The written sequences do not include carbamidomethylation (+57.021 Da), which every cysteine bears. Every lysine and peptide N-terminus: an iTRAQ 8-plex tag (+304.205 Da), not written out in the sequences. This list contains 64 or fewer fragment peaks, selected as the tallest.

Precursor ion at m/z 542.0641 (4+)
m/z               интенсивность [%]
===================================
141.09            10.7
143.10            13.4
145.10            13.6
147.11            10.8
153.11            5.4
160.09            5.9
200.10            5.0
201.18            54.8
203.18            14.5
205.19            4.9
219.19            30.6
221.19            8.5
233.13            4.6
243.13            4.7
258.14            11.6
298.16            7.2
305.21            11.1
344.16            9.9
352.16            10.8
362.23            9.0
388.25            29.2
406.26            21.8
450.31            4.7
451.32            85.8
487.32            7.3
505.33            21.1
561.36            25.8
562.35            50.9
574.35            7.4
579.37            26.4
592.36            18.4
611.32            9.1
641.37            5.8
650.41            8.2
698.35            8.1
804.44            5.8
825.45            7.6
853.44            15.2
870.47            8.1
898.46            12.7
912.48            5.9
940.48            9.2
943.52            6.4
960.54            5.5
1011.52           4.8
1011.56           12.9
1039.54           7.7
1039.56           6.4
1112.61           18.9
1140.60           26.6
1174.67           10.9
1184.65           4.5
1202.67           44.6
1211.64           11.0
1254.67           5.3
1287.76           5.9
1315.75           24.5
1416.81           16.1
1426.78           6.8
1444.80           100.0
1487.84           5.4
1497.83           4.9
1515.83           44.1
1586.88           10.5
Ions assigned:
y1 +K 451.32
y2 +Q 579.37
y3 +A 650.41
b1 +T 406.26
b2 +V 505.33
b3 +S 592.36
b5 +PD 804.44
b6 +R 960.54
b8 +LE 1202.67
b9 +L 1315.75
b10 +E 1444.80
b11 +A 1515.83
b12 +A 1586.88
y2-H2O 561.36
y2-NH3 562.35
b2-H2O 487.32
b3-H2O 574.35
b6-NH3 943.52
b8-H2O 1184.65
b10-H2O 1426.78
b11-H2O 1497.83
a8 1174.67
a9 1287.76
a10 1416.81
a11 1487.84
int AQ 200.10
int LE 243.13
Sequence: TVSPDRLELEAAQK
Assignment confidence: 99%
Formula: C80[13C]14H161N25[15N]2O30
Theoretical neutral mass: 2164.2313 Da
Share of listed intensity explained: 56%
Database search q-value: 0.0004
Taxon: Mus musculus
Precursor neutral mass: 2164.227 Da
Residues the ladder does not order: P4-D5, L7-E8

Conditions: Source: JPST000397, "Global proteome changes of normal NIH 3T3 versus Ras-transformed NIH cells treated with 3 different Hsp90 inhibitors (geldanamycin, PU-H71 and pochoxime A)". The analysed material came from Mus musculus. The sample: material: cultured fibroblast cells; time: 24 h treatment; medium: DMEM with 10% fetal bovine serum; mixed in run: normal NIH-3T3 and Ras-transformed NIH-3T3 cells treated with vehicle (DMSO), geldanamycin, PU-H71 or pochoxime A. The digest was prepared with trypsin. Data were collected on TripleTOF 5600.